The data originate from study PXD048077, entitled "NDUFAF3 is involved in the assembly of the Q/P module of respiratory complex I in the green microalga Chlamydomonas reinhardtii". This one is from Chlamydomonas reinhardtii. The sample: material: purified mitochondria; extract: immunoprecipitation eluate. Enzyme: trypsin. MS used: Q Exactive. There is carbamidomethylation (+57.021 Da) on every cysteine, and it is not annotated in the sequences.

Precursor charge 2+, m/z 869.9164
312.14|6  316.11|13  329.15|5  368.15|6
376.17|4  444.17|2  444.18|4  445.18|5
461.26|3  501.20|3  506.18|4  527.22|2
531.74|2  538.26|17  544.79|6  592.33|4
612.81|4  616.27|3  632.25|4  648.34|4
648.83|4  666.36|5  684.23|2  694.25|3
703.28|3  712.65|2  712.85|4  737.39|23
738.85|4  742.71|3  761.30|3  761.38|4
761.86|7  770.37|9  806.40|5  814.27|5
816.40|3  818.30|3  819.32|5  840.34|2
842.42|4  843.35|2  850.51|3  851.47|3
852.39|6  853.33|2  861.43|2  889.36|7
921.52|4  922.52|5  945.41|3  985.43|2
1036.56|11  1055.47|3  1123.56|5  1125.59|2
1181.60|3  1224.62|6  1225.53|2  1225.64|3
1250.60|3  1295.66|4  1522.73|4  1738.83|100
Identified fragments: 1738.83 -> p, 737.39 -> y6, 538.26 -> y4, 1036.56 -> y9, 770.37 -> y14++, 761.86 -> y14-NH3++, 889.36 -> b10, 1224.62 -> y11, 1123.56 -> y10, 922.52 -> y8 iso1, 666.36 -> y5, 612.81 -> y11++, 921.52 -> y8, 761.38 -> y14-H2O++, 712.85 -> y13++, 648.34 -> y12++, 1295.66 -> y12, 461.26 -> y8++, 1055.47 -> b12-H2O, 703.28 -> b8, 616.27 -> b7, 818.30 -> b9, 444.17 -> b5
Interpretation: GAADEATSDALAKEYAR
Estimated confidence: secure
Lower-ranked matches: none
Modified residues: none; Elemental formula: C72H115N21O29; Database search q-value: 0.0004; Source protein: Uncharacterized protein (CHLRE_13g581600v5, A8HTX7); Residues: 220-236; Taxon: Chlamydomonas reinhardtii; Residues whose order the peaks leave open: G1-A3, E14-R17